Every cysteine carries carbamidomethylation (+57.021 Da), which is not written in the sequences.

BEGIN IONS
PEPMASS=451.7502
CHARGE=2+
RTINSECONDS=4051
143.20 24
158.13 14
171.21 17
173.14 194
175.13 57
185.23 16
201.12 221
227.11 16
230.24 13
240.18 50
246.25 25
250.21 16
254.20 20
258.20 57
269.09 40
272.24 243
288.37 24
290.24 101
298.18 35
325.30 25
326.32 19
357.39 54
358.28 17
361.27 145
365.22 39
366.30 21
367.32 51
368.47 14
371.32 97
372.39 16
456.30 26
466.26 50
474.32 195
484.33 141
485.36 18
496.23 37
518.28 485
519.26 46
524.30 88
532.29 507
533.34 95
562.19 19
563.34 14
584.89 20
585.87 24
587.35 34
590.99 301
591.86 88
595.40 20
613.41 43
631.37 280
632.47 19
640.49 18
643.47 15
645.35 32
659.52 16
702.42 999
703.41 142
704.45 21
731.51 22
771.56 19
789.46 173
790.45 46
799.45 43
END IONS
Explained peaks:
175.13 → y1
290.24 → y2
532.29 → y4
645.35 → y5
702.42 → y6
789.46 → y7
201.12 → b2
258.20 → b3
371.32 → b4
484.33 → b5
613.41 → b6
272.24 → y2-H2O
240.18 → b3-H2O
466.26 → b5-H2O
595.40 → b6-H2O
173.14 → a2
372.39 → b4 M+1
485.36 → b5 M+1
533.34 → y4 M+1
703.41 → y6 M+1
790.45 → y7 M+1
ID: ISGILEDR (prob. 99%)
Precursor error: -1.2 ppm | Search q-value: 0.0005 | Source protein: Magnesium transporter MgtE intracellular domain-containing protein (B9G79_02475, A0A1Z3N526) | Location: 182-189 | Observed mass: 901.486 Da

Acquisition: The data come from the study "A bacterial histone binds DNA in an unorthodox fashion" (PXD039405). Experimental condition: organism: Bdellovibrio bacteriovorus; material: cells; extract: sucrose gradient top fraction (soluble cytosolic proteins); method: LTQ Orbitrap Velos, CID, 120 min stepped gradient. For digestion, trypsin was used. Note that fragmentation was by CID. Fragment tolerance: 0.5 m/z.